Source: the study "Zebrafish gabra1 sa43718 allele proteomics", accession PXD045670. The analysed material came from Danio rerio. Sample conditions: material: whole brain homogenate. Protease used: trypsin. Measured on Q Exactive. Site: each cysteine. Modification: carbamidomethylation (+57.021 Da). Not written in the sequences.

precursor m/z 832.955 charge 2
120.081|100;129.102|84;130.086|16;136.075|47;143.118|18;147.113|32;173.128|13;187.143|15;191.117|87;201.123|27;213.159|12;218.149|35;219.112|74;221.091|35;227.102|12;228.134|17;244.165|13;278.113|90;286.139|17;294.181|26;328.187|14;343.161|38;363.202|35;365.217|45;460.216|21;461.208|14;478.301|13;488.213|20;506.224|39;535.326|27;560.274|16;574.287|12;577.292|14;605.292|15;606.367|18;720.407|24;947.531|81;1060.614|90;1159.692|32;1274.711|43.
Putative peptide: YGGLDVLINNAGIAFK
Confidence: 99%
PTMs: none
Share of listed intensity explained: 81%
Bond coverage: 12 of 15
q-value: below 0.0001
Observed mass: 1663.895 Da
Stretches of unproven order: Y1-G2, I8-N9, N10-A11
Peak annotations: 120.081 is imm(F); 278.113 is b3; 1060.614 is y10; 191.117 is int(AF-CO); 129.102 is y1-H2O; 947.531 is y9; 219.112 is int(AF); 136.075 is imm(Y); 365.217 is y3; 1274.711 is y12; 506.224 is b5; 343.161 is int(GGLD); 221.091 is b2; 1159.692 is y11; 147.113 is y1; 535.326 is y5; 294.181 is y2; 720.407 is y7; 488.213 is b5-H2O; 286.139 is int(GLD); 228.134 is int(IN); 130.086 is y1-NH3; 605.292 is b6; 328.187 is int(LDV); 478.301 is y4; 213.159 is int(VL)